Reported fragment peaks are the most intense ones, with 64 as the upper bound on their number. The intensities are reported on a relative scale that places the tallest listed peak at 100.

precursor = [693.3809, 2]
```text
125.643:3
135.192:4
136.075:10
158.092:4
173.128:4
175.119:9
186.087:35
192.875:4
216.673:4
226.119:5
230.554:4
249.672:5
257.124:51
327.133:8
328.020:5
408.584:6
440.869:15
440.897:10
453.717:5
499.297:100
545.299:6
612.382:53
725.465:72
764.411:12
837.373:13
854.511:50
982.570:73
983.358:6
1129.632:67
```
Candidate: NAAFQEILPQVR
ID confidence: 0.99
Alternatives: none close
Mods: none | Elemental formula: C62H100N18O18 | Intensity explained: 80% | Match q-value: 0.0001 | Measured neutral mass: 1384.747 Da
Interpreted peaks: 175.119 y1, 499.297 y4, 612.382 y5, 725.465 y6, 854.511 y7, 982.570 y8, 1129.632 y9, 186.087 b2, 257.124 b3, 158.092 a2, 226.119 PQ internal

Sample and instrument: The sample derives from Arabidopsis thaliana. Experimental condition: strain: Col-0; extract: anti-YFP co-immunoprecipitate. Enzymatic digestion was performed using trypsin. The measurements were made on Q Exactive. The peak lists were processed by MaxQuant, which moves fragments of known charge to their 1+ m/z.